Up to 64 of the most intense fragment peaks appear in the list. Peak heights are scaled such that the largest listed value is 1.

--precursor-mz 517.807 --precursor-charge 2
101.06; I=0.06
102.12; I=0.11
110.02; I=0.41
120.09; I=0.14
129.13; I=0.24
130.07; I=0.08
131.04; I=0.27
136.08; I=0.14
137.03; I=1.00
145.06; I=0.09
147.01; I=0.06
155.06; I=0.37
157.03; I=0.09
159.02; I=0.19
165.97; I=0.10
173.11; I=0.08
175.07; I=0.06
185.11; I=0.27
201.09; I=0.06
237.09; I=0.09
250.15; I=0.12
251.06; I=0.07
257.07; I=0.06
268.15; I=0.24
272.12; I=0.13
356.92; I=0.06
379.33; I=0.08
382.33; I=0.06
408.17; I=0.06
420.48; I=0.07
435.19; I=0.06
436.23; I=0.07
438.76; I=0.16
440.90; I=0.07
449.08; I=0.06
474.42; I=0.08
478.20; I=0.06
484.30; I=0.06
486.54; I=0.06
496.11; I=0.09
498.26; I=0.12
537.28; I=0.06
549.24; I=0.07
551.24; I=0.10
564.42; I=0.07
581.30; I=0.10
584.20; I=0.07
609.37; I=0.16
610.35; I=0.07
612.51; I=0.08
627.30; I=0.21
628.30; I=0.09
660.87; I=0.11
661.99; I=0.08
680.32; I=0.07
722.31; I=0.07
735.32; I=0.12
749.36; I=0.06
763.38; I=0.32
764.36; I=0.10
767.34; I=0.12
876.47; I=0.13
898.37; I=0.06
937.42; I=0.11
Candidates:
1) SALK(+8)ETEIK(+8) - 99%
Chemical formula: C32[13C]12H79N7[15N]4O16 | Bond coverage: 7 of 8 | Taxon: Homo sapiens | Precursor neutral mass: 1033.599 Da
Ion assignments:
101.06; I=0.06 <?>
102.12; I=0.11 <?>
110.02; I=0.41 <?>
120.09; I=0.14 <?>
129.13; I=0.24 <?>
130.07; I=0.08 <?>
131.04; I=0.27 <a2+>
136.08; I=0.14 <?>
137.03; I=1.00 <y1-H2O+>
145.06; I=0.09 <?>
147.01; I=0.06 <?>
155.06; I=0.37 <y1+>
157.03; I=0.09 <?>
159.02; I=0.19 <b2+>
165.97; I=0.10 <?>
173.11; I=0.08 <?>
175.07; I=0.06 <?>
185.11; I=0.27 <?>
201.09; I=0.06 <?>
237.09; I=0.09 <?>
250.15; I=0.12 <y2-H2O+>
251.06; I=0.07 <?>
257.07; I=0.06 <?>
268.15; I=0.24 <y2+>
272.12; I=0.13 <b3+>
356.92; I=0.06 <?>
379.33; I=0.08 <?>
382.33; I=0.06 <y6++>
408.17; I=0.06 <b4+>
420.48; I=0.07 <?>
435.19; I=0.06 <?>
436.23; I=0.07 <?>
438.76; I=0.16 <y7++>
440.90; I=0.07 <?>
449.08; I=0.06 <?>
474.42; I=0.08 <y8++>
478.20; I=0.06 <?>
484.30; I=0.06 <?>
486.54; I=0.06 <?>
496.11; I=0.09 <?>
498.26; I=0.12 <y4+>
537.28; I=0.06 <b5+>
549.24; I=0.07 <?>
551.24; I=0.10 <?>
564.42; I=0.07 <?>
581.30; I=0.10 <?>
584.20; I=0.07 <?>
609.37; I=0.16 <?>
610.35; I=0.07 <?>
612.51; I=0.08 <?>
627.30; I=0.21 <y5+>
628.30; I=0.09 <y5+ M+1>
660.87; I=0.11 <?>
661.99; I=0.08 <?>
680.32; I=0.07 <?>
722.31; I=0.07 <?>
735.32; I=0.12 <?>
749.36; I=0.06 <b7-H2O+>
763.38; I=0.32 <y6+>
764.36; I=0.10 <y6+ M+1>
767.34; I=0.12 <b7+>
876.47; I=0.13 <y7+>
898.37; I=0.06 <?>
937.42; I=0.11 <?>

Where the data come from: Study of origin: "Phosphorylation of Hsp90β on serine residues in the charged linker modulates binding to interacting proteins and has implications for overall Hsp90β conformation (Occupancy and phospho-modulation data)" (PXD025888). Species of origin: Homo sapiens. Source instrument: Orbitrap Fusion. MS2 resolution: low (0.5 m/z tolerance).